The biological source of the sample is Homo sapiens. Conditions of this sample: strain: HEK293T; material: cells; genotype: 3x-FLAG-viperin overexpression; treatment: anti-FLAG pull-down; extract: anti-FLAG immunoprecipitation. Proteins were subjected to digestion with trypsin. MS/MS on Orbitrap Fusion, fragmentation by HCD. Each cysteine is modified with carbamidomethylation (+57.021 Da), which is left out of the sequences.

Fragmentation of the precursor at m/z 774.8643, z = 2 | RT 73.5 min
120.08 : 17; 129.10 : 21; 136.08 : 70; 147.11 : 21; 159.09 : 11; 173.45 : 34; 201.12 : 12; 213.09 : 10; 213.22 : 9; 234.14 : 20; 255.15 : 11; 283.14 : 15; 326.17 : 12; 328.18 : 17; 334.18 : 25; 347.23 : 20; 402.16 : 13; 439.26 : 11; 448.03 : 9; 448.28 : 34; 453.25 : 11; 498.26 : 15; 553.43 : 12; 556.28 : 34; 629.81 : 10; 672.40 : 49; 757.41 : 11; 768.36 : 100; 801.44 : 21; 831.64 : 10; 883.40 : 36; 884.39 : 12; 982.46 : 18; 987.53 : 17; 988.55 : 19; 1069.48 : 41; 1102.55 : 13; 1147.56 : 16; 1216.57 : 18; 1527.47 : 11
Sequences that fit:
#1 SGEQCSVEPDLISK 0.99
Mods: only the fixed ones | Calculated mass: 1547.7137 Da | Mass error: +0.2 ppm | Source protein: Integrator complex subunit 1 (INTS1, Q8N201) | Residues: 1530-1543 | Species: Homo sapiens | Precursor neutral mass: 1547.714 Da | Stretches of unproven order: S1-Q4, S6-V7, P9-L11
Labelled peaks: 147.11: y1+; 234.14: y2+; 347.23: y3+; 672.40: y6+; 801.44: y7+; 987.53: y9+; 1147.56: y10+; 402.16: b4+; 129.10: y1-H2O+; 629.81: y11-NH3++; 439.26: internal PDLI
Likely co-fragmented peptide: LGYFSVDPDSHQGK (2+), giving 334.18: b3+; 556.28: y5+; 768.36: y7+; 982.46: y9+